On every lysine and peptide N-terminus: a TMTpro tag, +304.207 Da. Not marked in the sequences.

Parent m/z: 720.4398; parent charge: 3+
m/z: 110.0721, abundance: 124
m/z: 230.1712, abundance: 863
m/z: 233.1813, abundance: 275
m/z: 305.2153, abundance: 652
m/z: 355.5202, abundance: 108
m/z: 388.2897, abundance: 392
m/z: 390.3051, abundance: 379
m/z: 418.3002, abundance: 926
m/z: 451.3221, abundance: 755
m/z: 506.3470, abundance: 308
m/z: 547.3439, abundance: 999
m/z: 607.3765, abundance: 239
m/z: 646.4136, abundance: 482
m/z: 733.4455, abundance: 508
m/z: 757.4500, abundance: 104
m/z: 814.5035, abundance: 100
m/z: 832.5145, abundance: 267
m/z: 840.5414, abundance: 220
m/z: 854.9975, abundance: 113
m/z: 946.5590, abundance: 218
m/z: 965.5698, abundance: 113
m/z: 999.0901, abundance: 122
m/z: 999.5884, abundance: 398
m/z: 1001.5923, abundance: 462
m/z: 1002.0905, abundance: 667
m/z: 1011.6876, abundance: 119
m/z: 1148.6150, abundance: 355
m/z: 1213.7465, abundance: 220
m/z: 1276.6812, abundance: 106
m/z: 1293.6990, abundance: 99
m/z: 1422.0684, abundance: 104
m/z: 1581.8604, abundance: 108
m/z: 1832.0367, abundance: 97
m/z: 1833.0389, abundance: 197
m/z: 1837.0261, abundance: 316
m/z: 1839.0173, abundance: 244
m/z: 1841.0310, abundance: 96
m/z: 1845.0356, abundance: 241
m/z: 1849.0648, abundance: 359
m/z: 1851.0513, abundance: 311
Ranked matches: {"LEVSVNSDQKK": 0.99}
Elemental formula: C76[13C]21H166N18[15N]6O29; Theoretical neutral mass: 2158.2779 Da; Protein match: Integrin alpha-V (Itgav, P43406); Taxon: Mus musculus; Measured neutral mass: 2158.298 Da; Order not fixed by the main ion series: S7-D8
Ion assignments: 305.2153 whole tag, 390.3051 a1, 418.3002 b1, 451.3221 y1, 506.3470 y3++, 547.3439 b2, 607.3765 y5++, 646.4136 b3, 733.4455 b4, 757.4500 y8++, 814.5035 b5-H2O, 832.5145 b5, 854.9975 b10++, 946.5590 b6, 1011.6876 y3, 1148.6150 b8, 1213.7465 y5, 1276.6812 b9

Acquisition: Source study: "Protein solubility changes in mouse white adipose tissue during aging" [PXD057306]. Sample from Mus musculus. Sample details: run type: fraction series; material: white adipose tissue; fraction: basic pH reverse phase fraction 34. The protease here was trypsin. Spectra were recorded on Q Exactive HF using HCD fragmentation.